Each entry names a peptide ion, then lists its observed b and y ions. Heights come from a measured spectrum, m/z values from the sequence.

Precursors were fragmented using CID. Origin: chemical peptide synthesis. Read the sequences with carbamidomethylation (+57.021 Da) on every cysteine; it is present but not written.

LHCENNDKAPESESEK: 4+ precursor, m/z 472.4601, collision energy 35
251.150  17 "b2"
290.135  44 "y5++"
327.637  33 "b5++"
335.501  6 "y9+++"
363.187  56 "y3"
384.658  39 "b6++"
393.845  33 "b10+++"
403.182  22 "y7++"
411.181  11 "b3"
436.859  100 "b11+++"
438.701  11 "y8++"
442.172  28 "b7++"
449.872  22 "y12+++"
465.870  56 "b12+++"
492.230  28 "y4"
502.748  44 "y9++"
506.219  17 "b8++"
540.224  28 "b4"
541.738  50 "b9++"
546.230  6 "y14+++"
560.262  50 "y10++"
579.262  100 "y5"
580.909  17 "b15+++"
590.264  6 "b10++"
617.283  56 "y11++"
654.786  89 "b11++"
674.305  6 "y12++"
698.302  11 "b12++"

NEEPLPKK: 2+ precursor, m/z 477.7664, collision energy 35
147.113  4 "y1"
243.176  4 "y4++"
244.093  40 "b2"
275.208  3 "y2"
291.702  2 "y5++"
356.224  7 "y6++"
372.261  27 "y3"
373.135  53 "b3"
404.714  5 "b7++"
420.745  13 "y7++"
470.188  23 "b4"
485.345  2 "y4"
582.397  100 "y5"
583.272  35 "b5"
680.325  2 "b6"
711.440  28 "y6"
808.420  5 "b7"
840.483  3 "y7"

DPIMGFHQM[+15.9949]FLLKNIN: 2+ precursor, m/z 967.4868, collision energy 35
326.171  2 "b3"
457.212  3 "b4"
488.283  9 "y4"
514.233  1 "b5"
537.231  4 "b9++"
601.367  6 "y5"
610.765  3 "b10++"
637.340  3 "y10++"
661.301  3 "b6"
667.307  4 "b11++"
710.874  1 "y11++"
714.451  3 "y6"
723.849  4 "b12++"
739.385  5 "y12++"
787.897  14 "b13++"
798.360  6 "b7"
804.905  13 "y13++"
844.918  28 "b14++"
861.519  12 "y7"
901.460  98 "b15++"
909.973  100 "y15++"
926.419  27 "b8"
1008.555  8 "y8"
1073.454  5 "b9"
1136.613  3 "y9"
1220.523  5 "b10"
1273.672  4 "y10"
1333.607  15 "b11"
1420.741  1 "y11"
1446.691  25 "b12"
1477.762  5 "y12"
1574.786  5 "b13"
1608.802  2 "y13"

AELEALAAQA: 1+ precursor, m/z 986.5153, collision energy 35
314.171  1 "b3"
473.272  2 "y5"
514.251  3 "b5"
544.309  2 "y6"
627.335  21 "b6"
698.372  51 "b7"
769.409  100 "b8"
786.436  4 "y8"
897.468  87 "b9"

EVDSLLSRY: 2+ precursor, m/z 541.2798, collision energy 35
182.081  48 "y1"
229.118  8 "b2"
326.195  9 "y5++"
338.182  27 "y2"
344.145  2 "b3"
369.711  3 "y6++"
425.214  100 "y3"
427.224  14 "y7++"
431.177  5 "b4"
450.743  55 "b8++"
476.759  2 "y8++"
538.298  2 "y4"
651.382  22 "y5"
657.345  16 "b6"
738.414  12 "y6"
744.377  6 "b7"
853.441  27 "y7"
900.479  62 "b8"

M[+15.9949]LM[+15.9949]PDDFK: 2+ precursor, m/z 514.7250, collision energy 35
261.127  28 "b2"
294.181  54 "y2"
384.665  5 "y6++"
408.162  62 "b3"
409.208  14 "y3"
505.215  14 "b4"
620.242  5 "b5"
621.288  100 "y5"
735.269  43 "b6"
768.323  45 "y6"
881.407  3 "y7"
882.337  5 "b7"

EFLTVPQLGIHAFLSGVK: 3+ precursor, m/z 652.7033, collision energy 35
277.118  1 "b2"
590.318  1 "b5"
683.896  100 "y13++"
733.430  14 "y14++"
783.954  15 "y15++"
840.496  7 "y16++"

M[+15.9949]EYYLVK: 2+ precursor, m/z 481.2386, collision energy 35
147.113  14 "y1"
246.181  23 "y2"
277.085  14 "b2"
359.265  23 "y3"
440.149  32 "b3"
522.329  32 "y4"
603.212  9 "b4"
685.392  100 "y5"
716.296  9 "b5"
814.435  18 "y6"
815.364  32 "b6"